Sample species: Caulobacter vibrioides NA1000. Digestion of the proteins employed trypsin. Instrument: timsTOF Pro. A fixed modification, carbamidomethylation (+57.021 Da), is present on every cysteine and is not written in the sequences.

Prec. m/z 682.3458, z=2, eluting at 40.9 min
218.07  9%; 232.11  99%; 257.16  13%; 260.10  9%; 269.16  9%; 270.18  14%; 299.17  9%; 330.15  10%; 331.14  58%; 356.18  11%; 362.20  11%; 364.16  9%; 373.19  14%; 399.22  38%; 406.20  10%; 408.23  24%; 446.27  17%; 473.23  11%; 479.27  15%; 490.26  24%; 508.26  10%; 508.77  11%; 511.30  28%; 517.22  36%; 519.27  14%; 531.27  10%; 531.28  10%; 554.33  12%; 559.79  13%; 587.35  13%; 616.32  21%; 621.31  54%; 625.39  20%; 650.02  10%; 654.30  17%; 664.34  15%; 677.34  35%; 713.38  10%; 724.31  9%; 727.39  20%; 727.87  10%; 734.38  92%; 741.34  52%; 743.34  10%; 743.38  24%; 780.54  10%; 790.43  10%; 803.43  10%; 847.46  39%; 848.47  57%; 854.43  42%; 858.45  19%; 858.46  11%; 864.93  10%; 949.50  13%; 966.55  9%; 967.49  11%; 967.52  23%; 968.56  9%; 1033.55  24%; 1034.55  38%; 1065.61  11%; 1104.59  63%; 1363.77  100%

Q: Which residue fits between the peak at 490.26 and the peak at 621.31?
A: It works out to 131.05, which fits methionine (M) (residue mass 131.04).

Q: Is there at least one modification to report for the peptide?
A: No, none.

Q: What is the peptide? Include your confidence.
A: {"CVAWLLMQSAGK": "99%"}

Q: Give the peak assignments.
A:
232.11 a2
260.10 b2
331.14 b3
362.20 y4
473.23 y5-NH3
490.26 y5
508.77 y9-NH3^2
517.22 b4
621.31 y6
734.38 y7
743.38 b6
847.46 y8
1033.55 y9
1104.59 y10

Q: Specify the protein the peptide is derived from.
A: Diaminopimelate epimerase (dapF, B8GVW2), residues 86 to 97.